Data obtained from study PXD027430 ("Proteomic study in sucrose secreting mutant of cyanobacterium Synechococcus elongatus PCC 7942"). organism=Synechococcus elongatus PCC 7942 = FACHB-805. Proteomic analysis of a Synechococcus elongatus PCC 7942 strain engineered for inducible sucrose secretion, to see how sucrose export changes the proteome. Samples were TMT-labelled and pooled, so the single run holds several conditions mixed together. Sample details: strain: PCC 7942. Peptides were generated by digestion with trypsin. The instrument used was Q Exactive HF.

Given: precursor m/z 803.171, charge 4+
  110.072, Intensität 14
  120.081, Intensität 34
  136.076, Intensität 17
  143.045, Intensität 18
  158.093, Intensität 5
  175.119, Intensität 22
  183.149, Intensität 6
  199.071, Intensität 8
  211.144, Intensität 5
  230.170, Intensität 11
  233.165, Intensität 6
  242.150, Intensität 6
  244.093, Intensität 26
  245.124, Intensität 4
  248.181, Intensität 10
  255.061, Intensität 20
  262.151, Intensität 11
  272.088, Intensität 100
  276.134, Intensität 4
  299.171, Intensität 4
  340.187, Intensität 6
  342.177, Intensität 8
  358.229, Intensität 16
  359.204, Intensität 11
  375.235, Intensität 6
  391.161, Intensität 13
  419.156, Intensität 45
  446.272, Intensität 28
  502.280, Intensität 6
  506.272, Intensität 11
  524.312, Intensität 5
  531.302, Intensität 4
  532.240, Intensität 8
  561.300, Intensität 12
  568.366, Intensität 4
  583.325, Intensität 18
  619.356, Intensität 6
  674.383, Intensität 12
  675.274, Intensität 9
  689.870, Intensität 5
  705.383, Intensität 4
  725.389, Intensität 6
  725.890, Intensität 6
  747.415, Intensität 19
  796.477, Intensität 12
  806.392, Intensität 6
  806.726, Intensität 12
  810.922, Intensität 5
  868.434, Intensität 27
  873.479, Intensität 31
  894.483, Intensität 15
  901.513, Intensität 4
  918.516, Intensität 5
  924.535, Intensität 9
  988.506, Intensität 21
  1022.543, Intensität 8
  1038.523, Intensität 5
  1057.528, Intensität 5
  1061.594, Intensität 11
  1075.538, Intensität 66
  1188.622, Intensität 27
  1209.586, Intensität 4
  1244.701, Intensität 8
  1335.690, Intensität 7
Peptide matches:
* [TMT6plex]-QPLLDQHPYGAGNDPLEIQFGAIFPSR (prob. 99%)
Formula: C144[13C]4H222N37[15N]O42; Calculated monoisotopic mass: 3208.6508 Da; Matched intensity: 36%; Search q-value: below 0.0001
Assignments:
110.072 immonium H
120.081 immonium F
136.076 immonium Y
158.093 y1-NH3
175.119 y1
230.170 cleaved tag
242.150 GAI internal
245.124 y2-NH3
262.151 y2
276.134 FGA internal
340.187 PLE internal
342.177 y3-NH3
358.229 b1
359.204 y3
506.272 y4
531.302 b7(2+)
568.366 b3
619.356 y5
689.870 b10(2+)
725.389 b11(2+)
725.890 b11(2+) M+1
747.415 y7
796.477 b5
810.922 b13(2+)
868.434 b14(2+)
894.483 y8
924.535 b6
1022.543 y9
1061.594 b7